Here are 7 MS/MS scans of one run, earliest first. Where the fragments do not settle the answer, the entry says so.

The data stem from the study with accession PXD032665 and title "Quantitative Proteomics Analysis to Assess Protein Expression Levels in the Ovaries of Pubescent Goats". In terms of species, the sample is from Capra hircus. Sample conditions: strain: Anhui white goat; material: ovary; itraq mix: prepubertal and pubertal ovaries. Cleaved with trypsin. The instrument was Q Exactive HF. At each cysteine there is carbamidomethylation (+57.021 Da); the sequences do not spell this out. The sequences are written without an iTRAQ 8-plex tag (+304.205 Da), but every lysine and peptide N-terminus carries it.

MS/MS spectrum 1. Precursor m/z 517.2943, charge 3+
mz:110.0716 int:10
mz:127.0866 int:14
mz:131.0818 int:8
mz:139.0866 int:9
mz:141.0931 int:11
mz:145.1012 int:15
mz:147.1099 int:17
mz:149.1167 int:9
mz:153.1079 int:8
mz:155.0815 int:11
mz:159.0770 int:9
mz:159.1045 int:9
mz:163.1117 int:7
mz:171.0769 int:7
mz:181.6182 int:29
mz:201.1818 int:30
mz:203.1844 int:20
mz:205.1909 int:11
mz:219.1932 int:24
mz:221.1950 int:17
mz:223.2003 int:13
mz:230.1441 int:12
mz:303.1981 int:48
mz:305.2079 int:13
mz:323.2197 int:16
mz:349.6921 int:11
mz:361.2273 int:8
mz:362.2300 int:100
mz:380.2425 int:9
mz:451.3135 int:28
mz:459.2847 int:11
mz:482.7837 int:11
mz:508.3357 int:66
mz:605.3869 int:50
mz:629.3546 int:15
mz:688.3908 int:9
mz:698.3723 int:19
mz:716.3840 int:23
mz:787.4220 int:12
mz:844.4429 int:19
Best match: GPP[Oxidation]GSAGTPGK, probability 75%; else something else, probability 25%
Neutral mass: 1548.861 Da
Matched peaks:
  127.0866 internal PG-CO
  131.0818 internal SA-CO
  155.0815 internal PG
  159.0770 internal SA
  171.0769 internal P[Oxidation]G
  303.1981 y3^2+
  362.2300 b1
  451.3135 y1
  459.2847 b2
  508.3357 y2
  605.3869 y3
  629.3546 b4
  688.3908 a5
  698.3723 b5-H2O
  716.3840 b5
  787.4220 b6
  844.4429 b7

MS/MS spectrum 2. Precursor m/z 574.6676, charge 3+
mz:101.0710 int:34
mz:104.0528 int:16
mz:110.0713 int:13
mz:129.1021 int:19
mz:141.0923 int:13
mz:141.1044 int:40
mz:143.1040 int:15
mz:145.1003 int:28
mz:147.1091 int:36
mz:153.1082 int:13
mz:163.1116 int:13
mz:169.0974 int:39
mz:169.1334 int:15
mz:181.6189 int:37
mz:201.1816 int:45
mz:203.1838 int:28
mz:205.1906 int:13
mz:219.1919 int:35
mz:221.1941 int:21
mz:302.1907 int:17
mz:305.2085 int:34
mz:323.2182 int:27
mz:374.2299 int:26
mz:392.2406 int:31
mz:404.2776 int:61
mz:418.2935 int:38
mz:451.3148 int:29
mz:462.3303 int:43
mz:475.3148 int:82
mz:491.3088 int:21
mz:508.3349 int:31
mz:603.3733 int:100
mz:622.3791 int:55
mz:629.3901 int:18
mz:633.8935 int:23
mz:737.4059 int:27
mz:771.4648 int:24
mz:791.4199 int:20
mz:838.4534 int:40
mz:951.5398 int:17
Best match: no peptide assigned
Neutral mass: 1720.981 Da

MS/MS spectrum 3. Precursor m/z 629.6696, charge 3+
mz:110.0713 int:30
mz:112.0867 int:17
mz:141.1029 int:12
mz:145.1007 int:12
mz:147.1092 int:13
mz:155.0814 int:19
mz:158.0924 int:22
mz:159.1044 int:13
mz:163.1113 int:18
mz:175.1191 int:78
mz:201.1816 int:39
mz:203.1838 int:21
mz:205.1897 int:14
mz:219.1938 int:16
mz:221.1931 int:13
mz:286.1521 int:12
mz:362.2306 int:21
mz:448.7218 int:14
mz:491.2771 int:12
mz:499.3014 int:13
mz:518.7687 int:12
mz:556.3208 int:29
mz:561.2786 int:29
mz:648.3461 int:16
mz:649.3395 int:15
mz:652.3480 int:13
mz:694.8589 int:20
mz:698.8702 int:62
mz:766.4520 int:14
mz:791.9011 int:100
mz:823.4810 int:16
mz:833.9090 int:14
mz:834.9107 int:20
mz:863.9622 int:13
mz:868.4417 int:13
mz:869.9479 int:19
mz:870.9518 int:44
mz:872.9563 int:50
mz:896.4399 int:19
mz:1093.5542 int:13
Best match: no peptide assigned
Neutral mass: 1885.987 Da

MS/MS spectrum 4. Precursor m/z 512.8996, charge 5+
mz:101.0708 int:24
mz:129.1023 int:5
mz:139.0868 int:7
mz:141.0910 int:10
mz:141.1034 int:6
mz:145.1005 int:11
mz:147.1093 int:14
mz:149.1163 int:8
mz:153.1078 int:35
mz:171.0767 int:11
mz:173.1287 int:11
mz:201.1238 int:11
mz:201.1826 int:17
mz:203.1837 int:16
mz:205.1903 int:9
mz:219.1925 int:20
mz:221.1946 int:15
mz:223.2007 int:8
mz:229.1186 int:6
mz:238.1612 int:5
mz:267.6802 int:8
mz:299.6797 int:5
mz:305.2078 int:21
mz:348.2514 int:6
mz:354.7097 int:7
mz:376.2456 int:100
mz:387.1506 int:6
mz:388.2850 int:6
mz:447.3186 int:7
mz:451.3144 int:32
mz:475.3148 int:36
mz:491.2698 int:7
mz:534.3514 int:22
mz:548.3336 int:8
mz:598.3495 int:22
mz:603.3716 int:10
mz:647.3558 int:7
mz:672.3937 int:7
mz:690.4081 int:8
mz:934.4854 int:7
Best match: AVQSLDKN[Deamidated]GVDLLM[Oxidation]K, probability 85%; else something else, probability 15%
Elemental formula: C91[13C]21H194N27[15N]3O34S
Intensity explained: 60%
Neutral mass: 2559.462 Da
Matched peaks:
  101.0708 Imm-Q
  173.1287 internal SL-CO
  201.1238 internal SL
  229.1186 internal LD
  267.6802 y2-CH4SO^2+
  299.6797 y2^2+
  305.2078 cleaved tag
  348.2514 a1
  376.2456 b1
  387.1506 internal N[Deamidated]GVD
  447.3186 a2
  451.3144 y1
  475.3148 b2
  534.3514 y2-CH4SO
  548.3336 internal DK
  598.3495 y2
  603.3716 b3
  672.3937 b4-H2O
  690.4081 b4

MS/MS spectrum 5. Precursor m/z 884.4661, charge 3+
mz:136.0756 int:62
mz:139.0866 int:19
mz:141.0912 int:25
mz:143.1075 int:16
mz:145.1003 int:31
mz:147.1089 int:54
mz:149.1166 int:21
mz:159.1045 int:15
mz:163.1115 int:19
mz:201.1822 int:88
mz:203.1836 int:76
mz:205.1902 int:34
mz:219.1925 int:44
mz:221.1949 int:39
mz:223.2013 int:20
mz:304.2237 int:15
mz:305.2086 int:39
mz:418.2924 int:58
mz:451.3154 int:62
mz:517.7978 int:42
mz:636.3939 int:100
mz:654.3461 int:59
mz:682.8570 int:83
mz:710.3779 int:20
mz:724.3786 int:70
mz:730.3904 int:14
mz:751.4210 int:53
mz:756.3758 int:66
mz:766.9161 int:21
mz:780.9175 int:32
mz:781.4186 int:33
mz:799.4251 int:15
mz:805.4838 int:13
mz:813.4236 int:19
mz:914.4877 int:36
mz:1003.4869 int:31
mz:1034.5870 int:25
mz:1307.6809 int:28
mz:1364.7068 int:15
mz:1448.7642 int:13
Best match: ITFRPDSADGM[Oxidation]LLYN[Deamidated]GQK, probability 70%; else something else, probability 30%
Neutral mass: 2650.376 Da
Matched peaks:
  136.0756 Imm-Y
  305.2086 cleaved tag
  418.2924 b1
  451.3154 y1
  517.7978 b6^2+
  636.3939 y3
  654.3461 b9^2+
  682.8570 b10^2+
  751.4210 y4
  756.3758 b11^2+
  805.4838 b4-NH3
  914.4877 y5
  1034.5870 b6
  1307.6809 b9
  1364.7068 b10

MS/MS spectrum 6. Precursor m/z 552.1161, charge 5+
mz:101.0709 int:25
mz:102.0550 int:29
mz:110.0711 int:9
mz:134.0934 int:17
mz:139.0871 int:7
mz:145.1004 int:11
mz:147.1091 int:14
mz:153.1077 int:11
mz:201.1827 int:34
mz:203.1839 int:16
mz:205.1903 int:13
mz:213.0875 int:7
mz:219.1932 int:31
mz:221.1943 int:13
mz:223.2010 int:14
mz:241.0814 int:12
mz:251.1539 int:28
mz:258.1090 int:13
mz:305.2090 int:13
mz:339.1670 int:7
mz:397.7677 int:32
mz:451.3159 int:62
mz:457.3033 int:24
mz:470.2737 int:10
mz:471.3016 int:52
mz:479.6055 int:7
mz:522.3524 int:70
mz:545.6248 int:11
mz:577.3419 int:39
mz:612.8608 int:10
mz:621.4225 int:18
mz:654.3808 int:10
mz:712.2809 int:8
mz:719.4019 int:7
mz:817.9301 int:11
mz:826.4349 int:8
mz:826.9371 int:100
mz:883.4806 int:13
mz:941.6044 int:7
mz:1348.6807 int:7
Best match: GKFPDAT[Dehydrated]ETDLQELVAK, probability 75%; else GKFPDATET[Dehydrated]DLQELVAK, probability 5%; else something else, probability 20%
These differ only in where the modification sits.
Neutral mass: 2755.544 Da
Matched peaks (first sequence):
  101.0709 Imm-Q
  102.0550 Imm-E
  213.0875 internal PD
  258.1090 internal QE
  305.2090 cleaved tag
  397.7677 b2^2+
  451.3159 y1
  471.3016 b3^2+
  522.3524 y2
  577.3419 b5^2+
  612.8608 b6^2+
  621.4225 y3
  654.3808 b7^2+
  817.9301 b10-H2O^2+
  826.9371 b10^2+
  883.4806 b11^2+
  941.6044 b3

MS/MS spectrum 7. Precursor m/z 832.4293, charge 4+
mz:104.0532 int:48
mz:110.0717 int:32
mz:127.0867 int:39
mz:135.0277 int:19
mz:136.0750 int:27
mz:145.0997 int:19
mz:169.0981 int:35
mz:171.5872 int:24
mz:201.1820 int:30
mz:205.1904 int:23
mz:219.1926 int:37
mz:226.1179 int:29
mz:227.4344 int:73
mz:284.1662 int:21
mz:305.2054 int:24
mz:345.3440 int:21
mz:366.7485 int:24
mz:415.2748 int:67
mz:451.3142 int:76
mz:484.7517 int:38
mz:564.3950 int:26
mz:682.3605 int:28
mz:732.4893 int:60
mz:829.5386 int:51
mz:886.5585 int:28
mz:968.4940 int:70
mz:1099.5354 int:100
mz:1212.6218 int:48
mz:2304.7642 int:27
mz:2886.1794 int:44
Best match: TEFTQGMILPTM[Oxidation]N[Deamidated]GESVDPAGPPALK, probability 80%; else something else, probability 20%
Neutral mass: 3325.688 Da
Matched peaks:
  104.0532 Imm-M
  169.0981 internal PA
  226.1179 internal PAG
  366.7485 y4^2+
  415.2748 y5^2+
  451.3142 y1
  564.3950 y2
  682.3605 b3
  732.4893 y4
  829.5386 y5
  886.5585 y6
  968.4940 b6
  1099.5354 b7
  1212.6218 b8